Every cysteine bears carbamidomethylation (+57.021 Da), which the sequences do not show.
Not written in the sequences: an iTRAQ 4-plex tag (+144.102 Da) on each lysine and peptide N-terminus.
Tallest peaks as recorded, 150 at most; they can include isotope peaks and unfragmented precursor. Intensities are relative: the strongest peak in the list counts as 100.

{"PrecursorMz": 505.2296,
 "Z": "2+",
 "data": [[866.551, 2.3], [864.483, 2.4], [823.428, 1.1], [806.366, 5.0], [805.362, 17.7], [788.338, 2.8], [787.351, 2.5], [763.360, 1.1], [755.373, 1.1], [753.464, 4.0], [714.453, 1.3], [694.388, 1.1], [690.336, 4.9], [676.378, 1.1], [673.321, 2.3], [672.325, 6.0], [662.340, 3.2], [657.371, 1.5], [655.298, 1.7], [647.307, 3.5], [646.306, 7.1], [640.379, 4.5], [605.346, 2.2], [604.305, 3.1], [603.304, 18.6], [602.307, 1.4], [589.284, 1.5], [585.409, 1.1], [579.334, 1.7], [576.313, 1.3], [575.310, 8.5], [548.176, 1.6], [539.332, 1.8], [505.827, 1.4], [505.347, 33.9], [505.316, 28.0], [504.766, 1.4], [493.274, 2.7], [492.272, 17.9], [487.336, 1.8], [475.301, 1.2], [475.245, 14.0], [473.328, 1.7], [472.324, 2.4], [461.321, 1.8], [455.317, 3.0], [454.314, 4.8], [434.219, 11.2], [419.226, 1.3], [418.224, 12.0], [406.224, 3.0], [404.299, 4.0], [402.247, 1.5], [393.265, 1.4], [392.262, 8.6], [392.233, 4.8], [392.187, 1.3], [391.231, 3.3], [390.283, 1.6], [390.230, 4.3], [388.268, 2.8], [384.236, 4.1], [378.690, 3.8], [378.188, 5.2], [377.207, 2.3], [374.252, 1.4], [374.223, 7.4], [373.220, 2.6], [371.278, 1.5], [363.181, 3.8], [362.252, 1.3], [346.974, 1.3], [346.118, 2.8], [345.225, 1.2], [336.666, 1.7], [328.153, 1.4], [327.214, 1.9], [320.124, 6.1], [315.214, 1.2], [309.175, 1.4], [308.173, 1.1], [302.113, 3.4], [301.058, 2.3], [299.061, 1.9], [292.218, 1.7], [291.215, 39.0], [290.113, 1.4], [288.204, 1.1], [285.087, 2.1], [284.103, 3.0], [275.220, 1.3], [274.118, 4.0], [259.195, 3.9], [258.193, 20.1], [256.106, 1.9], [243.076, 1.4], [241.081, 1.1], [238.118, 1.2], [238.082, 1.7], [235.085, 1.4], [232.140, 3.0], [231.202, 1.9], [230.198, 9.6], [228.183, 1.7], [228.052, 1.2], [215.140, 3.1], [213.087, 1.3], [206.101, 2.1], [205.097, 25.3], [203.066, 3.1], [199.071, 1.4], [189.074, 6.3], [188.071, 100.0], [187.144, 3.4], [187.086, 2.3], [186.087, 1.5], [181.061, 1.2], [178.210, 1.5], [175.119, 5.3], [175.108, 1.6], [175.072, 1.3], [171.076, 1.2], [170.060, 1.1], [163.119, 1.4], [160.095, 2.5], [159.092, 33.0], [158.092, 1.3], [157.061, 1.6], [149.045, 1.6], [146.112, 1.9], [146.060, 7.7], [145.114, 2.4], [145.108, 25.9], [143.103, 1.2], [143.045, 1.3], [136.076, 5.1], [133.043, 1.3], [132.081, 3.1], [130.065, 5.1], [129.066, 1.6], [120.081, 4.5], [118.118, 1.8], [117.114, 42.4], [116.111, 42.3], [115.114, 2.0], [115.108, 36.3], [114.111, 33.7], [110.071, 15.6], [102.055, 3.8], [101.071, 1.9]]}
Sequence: LCGQSDW [0.99]
Modified residues: only the fixed ones
Chemical formula: C40[13C]3H64N11[15N]O14S
Monoisotopic mass: 1008.4457 Da
Precursor mass error: -1.0 ppm
Explained intensity: 45%
Cleavages seen: 6 of 6
Protein: Insulin-like peptide INSL6 (Insl6, Q9QY05)
Protein positions: 44-50
Taxon: Mus musculus
Precursor neutral mass: 1008.445 Da
Specificity: one end was not made by the enzyme
Residues the ladder does not order: none
Interpreted peaks: 205.097 y1; 320.124 y2; 258.193 b1; 418.224 b2; 475.245 b3; 603.304 b4; 690.336 b5; 805.362 b6; 187.086 y1-18; 302.113 y2-18; 672.325 b5-18; 787.351 b6-18; 788.338 b6-17; 230.198 a1; 390.230 a2; 575.310 a4; 662.340 a5; 346.118 CGQ internal; 101.071 Imm-Q; 133.043 Imm-C(cam); 159.092 Imm-W; 145.108 intact tag; 114.111 reporter; 115.108 reporter; 115.114 reporter; 116.111 reporter; 117.114 reporter; 118.118 reporter+i; 146.112 intact tag+i; 160.095 Imm-W+i; 206.101 y1+i; 231.202 a1+i; 259.195 b1+i; 419.226 b2+i; 576.313 a4+i; 604.305 b4+i; 806.366 b6+i

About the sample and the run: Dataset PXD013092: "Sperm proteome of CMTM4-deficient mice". The sample under study is from Mus musculus. Sample conditions: material: sperm; itraq mix: Cmtm4 knockout and wild type. The proteins were cleaved with trypsin. MS used: Q Exactive.